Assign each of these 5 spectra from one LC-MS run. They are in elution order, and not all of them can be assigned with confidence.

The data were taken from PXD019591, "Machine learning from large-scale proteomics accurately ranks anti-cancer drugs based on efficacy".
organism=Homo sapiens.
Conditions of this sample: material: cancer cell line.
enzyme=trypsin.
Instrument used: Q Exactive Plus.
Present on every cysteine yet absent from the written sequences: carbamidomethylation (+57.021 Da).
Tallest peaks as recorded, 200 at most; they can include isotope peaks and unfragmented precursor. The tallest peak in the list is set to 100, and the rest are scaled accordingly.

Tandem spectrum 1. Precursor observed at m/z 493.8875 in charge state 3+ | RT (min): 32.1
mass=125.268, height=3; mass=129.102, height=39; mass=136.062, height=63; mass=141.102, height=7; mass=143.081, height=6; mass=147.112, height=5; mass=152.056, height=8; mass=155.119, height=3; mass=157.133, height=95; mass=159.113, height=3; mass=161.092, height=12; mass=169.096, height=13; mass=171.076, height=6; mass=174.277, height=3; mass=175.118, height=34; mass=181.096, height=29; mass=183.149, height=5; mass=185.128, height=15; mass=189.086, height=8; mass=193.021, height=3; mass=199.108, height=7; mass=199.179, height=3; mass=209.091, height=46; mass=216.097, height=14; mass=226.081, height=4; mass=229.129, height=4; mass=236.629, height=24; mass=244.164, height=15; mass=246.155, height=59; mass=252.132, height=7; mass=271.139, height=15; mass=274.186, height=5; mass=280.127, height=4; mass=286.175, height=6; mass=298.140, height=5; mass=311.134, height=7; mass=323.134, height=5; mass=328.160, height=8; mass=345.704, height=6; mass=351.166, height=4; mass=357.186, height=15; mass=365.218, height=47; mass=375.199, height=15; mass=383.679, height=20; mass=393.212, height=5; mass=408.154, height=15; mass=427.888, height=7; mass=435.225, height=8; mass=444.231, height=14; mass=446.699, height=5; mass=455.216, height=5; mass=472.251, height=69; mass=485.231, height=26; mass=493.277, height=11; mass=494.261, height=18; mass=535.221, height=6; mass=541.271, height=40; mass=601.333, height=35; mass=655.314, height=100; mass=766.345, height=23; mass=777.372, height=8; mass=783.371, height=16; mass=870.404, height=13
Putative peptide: EPAITSQNS(ph)PEAR (confidence 0.99)
Mods: phosphorylation on S9; Molecular formula: C57H95N18O26P; Mass error: +0.3 ppm; Cleavages seen: 6 of 12
Ions assigned: 141.102 [int. PA-CO] | 157.133 [int. AI-CO] | 161.092 [int. TS-CO] | 169.096 [int. PA] | 171.076 [int. TS-H2O] | 175.118 [y1] | 185.128 [int. AI] | 189.086 [int. TS] | 199.108 [a2] | 209.091 [b2-H2O] | 216.097 [int. SQ] | 229.129 [y2-NH3] | 236.629 [y4++] | 246.155 [y2] | 271.139 [y5-H3PO4++] | 280.127 [b3-H2O] | 286.175 [int. AIT] | 298.140 [b3] | 328.160 [y6-H3PO4++] | 357.186 [y3-H2O] | 375.199 [y3] | 393.212 [b4-H2O] | 472.251 [y4] | 535.221 [y9++] | 541.271 [y5-H3PO4] | 655.314 [y6-H3PO4] | 783.371 [y7-H3PO4] | 870.404 [y8-H3PO4]

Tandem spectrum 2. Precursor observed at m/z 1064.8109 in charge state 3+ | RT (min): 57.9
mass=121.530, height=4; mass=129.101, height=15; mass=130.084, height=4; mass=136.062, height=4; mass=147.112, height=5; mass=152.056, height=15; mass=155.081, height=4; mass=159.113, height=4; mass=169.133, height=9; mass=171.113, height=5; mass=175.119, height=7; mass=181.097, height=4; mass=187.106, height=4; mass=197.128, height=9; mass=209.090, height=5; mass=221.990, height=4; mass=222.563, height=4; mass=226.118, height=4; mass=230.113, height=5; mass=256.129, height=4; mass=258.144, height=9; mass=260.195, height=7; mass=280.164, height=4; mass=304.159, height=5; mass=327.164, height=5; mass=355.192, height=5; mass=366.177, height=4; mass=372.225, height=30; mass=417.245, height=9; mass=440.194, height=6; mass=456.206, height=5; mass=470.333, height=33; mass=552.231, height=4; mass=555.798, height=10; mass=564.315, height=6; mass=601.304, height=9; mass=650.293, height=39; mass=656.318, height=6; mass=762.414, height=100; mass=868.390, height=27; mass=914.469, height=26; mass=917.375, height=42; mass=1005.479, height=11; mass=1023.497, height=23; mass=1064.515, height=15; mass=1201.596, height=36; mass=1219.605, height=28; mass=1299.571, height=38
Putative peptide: VSGTLDT(ph)PEKTVDSQGPTPVCT(ph)PTFLER (confidence 0.50); VSGTLDTPEKTVDS(ph)QGPTPVCT(ph)PTFLER (confidence 0.15); VSGT(ph)LDTPEKTVDSQGPTPVCT(ph)PTFLER (confidence 0.10); VSGTLDTPEKT(ph)VDSQGPTPVCT(ph)PTFLER (confidence 0.05); anything else (confidence 0.20)
The doubt is over which residue is modified.
Ions assigned, assuming the first: 155.081 [int. GP] | 159.113 [a2] | 169.133 [int. PV-CO] | 175.119 [y1] | 187.106 [b2] | 197.128 [int. PV] | 226.118 [b3-H2O] | 256.129 [int. GPT] | 258.144 [int. EK] | 304.159 [y2] | 327.164 [b4-H2O] | 417.245 [y3] | 552.231 [y8++] | 564.315 [y4] | 601.304 [y10-H3PO4++] | 650.293 [y10++] | 656.318 [b7-H3PO4] | 762.414 [y6] | 1005.479 [y8-H3PO4] | 1201.596 [y10-H3PO4] | 1299.571 [y10]

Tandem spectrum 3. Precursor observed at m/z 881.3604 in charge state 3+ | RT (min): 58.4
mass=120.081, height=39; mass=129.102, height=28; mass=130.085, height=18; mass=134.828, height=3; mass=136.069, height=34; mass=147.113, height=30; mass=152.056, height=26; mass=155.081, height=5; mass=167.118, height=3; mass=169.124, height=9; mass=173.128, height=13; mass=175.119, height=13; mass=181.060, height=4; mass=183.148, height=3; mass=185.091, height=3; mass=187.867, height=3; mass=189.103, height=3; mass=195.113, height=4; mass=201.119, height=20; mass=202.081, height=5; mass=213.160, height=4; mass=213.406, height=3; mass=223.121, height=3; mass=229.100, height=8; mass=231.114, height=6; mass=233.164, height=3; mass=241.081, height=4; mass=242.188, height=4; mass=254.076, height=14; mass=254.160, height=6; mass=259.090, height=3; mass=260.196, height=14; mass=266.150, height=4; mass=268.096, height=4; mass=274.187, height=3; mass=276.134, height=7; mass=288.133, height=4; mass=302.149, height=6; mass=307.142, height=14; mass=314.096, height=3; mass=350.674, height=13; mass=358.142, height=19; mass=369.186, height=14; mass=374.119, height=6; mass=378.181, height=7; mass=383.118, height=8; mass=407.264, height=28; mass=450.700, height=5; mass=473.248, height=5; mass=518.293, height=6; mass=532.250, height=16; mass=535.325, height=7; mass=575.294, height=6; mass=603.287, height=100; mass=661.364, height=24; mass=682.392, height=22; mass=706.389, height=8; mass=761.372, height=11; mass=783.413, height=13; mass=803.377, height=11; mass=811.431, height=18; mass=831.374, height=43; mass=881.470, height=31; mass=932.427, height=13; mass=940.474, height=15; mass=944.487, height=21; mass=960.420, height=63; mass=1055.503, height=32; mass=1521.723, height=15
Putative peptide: RPDYAPMESS(ph)DEEDEEFQFIK (confidence 0.65); RPDYAPMES(ph)SDEEDEEFQFIK (confidence 0.30)
The doubt is over which residue is modified.
Ions assigned, assuming the first: 120.081 [imm. F] | 129.102 [y1-H2O] | 130.085 [y1-NH3] | 147.113 [y1] | 229.100 [int. PM] | 241.081 [int. EE-H2O] | 242.188 [y2-H2O] | 254.160 [b2] | 259.090 [int. EE] | 260.196 [y2] | 276.134 [int. FQ] | 302.149 [b5++] | 350.674 [b6++] | 358.142 [int. PME] | 369.186 [b3] | 374.119 [int. DEE] | 407.264 [y3] | 518.293 [y4-NH3] | 532.250 [b4] | 535.325 [y4] | 575.294 [a5] | 603.287 [b5] | 682.392 [y5] | 811.431 [y6] | 831.374 [b7] | 932.427 [a8] | 940.474 [y7] | 960.420 [b8] | 1055.503 [y8]

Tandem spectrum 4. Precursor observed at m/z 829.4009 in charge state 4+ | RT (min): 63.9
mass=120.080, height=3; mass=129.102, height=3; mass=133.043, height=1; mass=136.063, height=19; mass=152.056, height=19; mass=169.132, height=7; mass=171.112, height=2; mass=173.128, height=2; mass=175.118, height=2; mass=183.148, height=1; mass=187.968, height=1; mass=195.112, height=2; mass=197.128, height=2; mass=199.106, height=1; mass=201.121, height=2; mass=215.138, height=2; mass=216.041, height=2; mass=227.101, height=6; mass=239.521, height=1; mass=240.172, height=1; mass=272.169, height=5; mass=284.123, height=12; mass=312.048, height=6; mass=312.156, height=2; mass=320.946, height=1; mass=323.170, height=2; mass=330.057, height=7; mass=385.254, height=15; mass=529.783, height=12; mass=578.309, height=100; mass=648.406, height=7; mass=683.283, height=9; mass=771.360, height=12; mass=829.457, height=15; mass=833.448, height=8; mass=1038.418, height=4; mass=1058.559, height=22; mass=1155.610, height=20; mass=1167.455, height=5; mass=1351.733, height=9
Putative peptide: LTDPKEDPIY(ph)DEPEGLAPVPPQGLYDLPR (confidence 0.80); LT(ph)DPKEDPIYDEPEGLAPVPPQGLYDLPR (confidence 0.05)
The doubt is over which residue is modified.
Ions assigned, assuming the first: 171.112 [int. GL] | 175.118 [y1] | 195.112 [int. PP] | 197.128 [b2-H2O] | 199.106 [int. EP-CO] | 215.138 [b2] | 216.041 [imm. Y(ph)] | 227.101 [int. EP] | 272.169 [y2] | 284.123 [int. PEG] | 312.156 [b3-H2O] | 323.170 [y5-H2O++] | 385.254 [y3] | 529.783 [y9++] | 578.309 [y10++] | 833.448 [y7] | 1058.559 [y9] | 1155.610 [y10] | 1351.733 [y12]

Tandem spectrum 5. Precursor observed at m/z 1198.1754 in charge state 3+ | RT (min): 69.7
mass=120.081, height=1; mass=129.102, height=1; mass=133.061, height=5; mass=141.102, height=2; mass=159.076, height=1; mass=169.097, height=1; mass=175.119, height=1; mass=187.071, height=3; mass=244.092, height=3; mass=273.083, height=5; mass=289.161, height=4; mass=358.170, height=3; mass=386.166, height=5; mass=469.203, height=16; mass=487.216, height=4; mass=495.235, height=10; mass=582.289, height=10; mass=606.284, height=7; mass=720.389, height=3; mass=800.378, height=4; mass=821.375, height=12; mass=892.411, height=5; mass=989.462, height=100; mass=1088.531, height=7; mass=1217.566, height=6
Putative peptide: DEKENLAT(ph)LFGDMEDLTDEEEVPASQSTENR (confidence 0.55); DEKENLATLFGDMEDLT(ph)DEEEVPASQSTENR (confidence 0.35)
The doubt is over which residue is modified.
Ions assigned, assuming the first: 120.081 [imm. F] | 141.102 [int. PA-CO] | 159.076 [int. AS] | 169.097 [int. PA] | 175.119 [y1] | 244.092 [int. EN] | 289.161 [y2] | 495.235 [y9++] | 606.284 [y5] | 800.378 [b7] | 821.375 [y7] | 892.411 [y8] | 989.462 [y9] | 1088.531 [y10] | 1217.566 [y11]